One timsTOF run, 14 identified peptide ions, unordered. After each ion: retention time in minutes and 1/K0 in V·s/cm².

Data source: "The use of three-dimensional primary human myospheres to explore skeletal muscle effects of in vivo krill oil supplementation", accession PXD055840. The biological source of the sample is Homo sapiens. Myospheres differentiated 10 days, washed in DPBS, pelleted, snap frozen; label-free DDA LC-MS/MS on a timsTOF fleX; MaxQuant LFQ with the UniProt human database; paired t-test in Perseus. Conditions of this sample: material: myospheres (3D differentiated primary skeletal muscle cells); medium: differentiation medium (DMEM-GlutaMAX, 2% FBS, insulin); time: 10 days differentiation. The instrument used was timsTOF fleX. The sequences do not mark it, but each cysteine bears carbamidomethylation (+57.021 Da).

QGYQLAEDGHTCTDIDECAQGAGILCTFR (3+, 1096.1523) RT 31.8 min; 1/K0 = 1.054
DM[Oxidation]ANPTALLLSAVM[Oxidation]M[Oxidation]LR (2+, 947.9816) RT 42.1 min; 1/K0 = 1.154
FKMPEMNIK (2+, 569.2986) RT 24.7 min; 1/K0 = 0.879
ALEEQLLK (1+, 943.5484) RT 35.0 min; 1/K0 = 1.115
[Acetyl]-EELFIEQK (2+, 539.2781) RT 22.0 min; 1/K0 = 0.868
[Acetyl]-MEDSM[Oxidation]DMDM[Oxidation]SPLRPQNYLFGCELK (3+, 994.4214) RT 37.6 min; 1/K0 = 1.026
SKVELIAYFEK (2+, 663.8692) RT 30.0 min; 1/K0 = 0.957
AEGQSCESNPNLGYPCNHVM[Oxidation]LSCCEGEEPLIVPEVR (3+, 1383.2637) RT 31.3 min; 1/K0 = 1.149
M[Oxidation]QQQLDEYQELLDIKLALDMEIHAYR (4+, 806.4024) RT 41.6 min; 1/K0 = 1.006
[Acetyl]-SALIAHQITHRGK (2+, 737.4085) RT 20.2 min; 1/K0 = 0.978
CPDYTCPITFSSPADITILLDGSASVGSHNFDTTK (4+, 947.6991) RT 41.7 min; 1/K0 = 1.137
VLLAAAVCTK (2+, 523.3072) RT 23.0 min; 1/K0 = 0.858
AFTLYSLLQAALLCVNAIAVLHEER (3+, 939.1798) RT 42.2 min; 1/K0 = 1.160
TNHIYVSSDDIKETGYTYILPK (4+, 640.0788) RT 28.3 min; 1/K0 = 0.883